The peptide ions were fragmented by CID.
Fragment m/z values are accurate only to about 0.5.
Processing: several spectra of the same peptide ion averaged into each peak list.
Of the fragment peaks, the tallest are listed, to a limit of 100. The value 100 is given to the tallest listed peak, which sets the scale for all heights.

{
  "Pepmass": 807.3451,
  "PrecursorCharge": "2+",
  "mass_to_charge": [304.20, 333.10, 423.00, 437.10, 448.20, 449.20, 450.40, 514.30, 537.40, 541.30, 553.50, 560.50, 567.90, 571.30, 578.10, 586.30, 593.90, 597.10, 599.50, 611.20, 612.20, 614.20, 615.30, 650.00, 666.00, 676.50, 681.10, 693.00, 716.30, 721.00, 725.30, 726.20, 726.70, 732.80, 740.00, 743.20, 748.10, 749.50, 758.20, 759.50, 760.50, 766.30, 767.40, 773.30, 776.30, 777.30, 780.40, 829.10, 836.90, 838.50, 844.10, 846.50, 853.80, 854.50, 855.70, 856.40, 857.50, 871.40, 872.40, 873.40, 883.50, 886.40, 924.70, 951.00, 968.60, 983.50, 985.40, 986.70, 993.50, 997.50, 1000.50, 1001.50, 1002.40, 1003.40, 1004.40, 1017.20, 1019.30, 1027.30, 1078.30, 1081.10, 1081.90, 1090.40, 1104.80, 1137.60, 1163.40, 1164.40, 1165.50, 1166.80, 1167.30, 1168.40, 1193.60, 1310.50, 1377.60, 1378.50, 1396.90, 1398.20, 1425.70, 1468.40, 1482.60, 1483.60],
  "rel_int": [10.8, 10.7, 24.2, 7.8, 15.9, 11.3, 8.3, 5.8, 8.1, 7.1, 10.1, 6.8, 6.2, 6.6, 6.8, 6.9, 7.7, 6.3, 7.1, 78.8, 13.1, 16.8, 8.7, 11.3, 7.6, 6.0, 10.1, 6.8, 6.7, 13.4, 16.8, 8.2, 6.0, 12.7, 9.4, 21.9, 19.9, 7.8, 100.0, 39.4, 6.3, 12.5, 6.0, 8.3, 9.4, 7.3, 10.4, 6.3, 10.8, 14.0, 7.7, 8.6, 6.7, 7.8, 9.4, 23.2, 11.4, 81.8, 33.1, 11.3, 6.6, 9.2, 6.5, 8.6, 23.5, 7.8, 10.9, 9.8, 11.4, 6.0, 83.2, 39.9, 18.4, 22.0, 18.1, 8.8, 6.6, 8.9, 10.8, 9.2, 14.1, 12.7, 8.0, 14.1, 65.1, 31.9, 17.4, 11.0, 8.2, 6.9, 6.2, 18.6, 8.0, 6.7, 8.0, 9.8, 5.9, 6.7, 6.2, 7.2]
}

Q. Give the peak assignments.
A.
758.20: y6
1000.50: y8
871.40: y7
611.20: y5
1163.40: y9
1001.50: y8+i
872.40: y7+i
1164.40: y9+i
856.40: b7
1003.40: b8
743.20: b6
1310.50: y10
614.20: b5
725.30: b6-H2O
448.20: y4
612.20: y5+i
857.50: b7+i
985.40: b8-H2O
304.20: b3
333.10: y3
615.30: b5+i
726.20: b6-H2O+i
983.50: y8-NH3
586.30: a5
1482.60: y12
1425.70: y11

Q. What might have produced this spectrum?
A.
- MGDFYELFYDDAK 99%

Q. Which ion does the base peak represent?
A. The peak at m/z 758.20 comes from y6, that is, the last 6 residues (FYDDAK), charge 1+.

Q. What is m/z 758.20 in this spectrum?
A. Peak m/z 758.20 -> y6: the last 6 residues (FYDDAK), charge 1+.

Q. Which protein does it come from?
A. DNA mismatch repair protein MutS (mutS, P23909), residues 33 to 45.

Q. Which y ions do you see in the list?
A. y3, y4, y5, y6, y7, y8, y9, y10, y11 and y12.